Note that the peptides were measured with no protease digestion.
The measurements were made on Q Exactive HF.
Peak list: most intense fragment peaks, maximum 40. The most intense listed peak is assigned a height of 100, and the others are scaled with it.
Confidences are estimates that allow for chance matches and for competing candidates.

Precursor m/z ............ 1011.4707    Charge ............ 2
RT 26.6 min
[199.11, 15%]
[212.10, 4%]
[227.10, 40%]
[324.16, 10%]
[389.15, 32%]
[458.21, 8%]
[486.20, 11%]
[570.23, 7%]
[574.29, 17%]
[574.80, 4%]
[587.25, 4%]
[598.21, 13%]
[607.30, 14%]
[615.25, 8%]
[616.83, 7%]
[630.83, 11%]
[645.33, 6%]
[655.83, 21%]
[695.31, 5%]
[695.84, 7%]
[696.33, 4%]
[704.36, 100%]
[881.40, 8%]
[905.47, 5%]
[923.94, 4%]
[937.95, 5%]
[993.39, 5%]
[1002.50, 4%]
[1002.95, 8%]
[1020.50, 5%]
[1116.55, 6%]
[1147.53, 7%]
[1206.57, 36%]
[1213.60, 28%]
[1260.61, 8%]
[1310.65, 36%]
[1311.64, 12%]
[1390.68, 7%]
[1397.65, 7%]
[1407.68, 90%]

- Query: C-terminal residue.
  The residue is glutamate (E).

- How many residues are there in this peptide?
  Residue count: 17.

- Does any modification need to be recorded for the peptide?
  Yes, it carries cyclisation to pyroglutamate on the N-terminus.

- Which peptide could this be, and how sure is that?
  - [Gln->pyro-Glu]-QYNPEPPPPRTHYSNIE - almost certain

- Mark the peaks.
  704.36 -> y12++, 1407.68 -> y12, 227.10 -> internal-PE, 1310.65 -> y11, 389.15 -> b3, 1213.60 -> y10, 655.83 -> y11++, 199.11 -> internal-PE-CO, 607.30 -> y10++, 598.21 -> b5-NH3, 486.20 -> b4, 324.16 -> internal-PEP, 1002.95 -> prec-NH3++, 881.40 -> b15++, 615.25 -> b5, 458.21 -> a4, 1260.61 -> b11, 695.84 -> y12-NH3++, 1397.65 -> b12, 1390.68 -> y12-NH3, 1116.55 -> y9, 937.95 -> b16++, 212.10 -> internal-NP, 587.25 -> a5

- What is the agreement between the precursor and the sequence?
  The theoretical m/z is 1011.4712, which gives an error of -0.5 ppm.

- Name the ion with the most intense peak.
  At m/z 704.36 the ion is y12++, which denotes the last 12 residues (PPPPRTHYSNIE), charge 2+.

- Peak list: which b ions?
  b3, b4, b5, b11, b12, b15 and b16.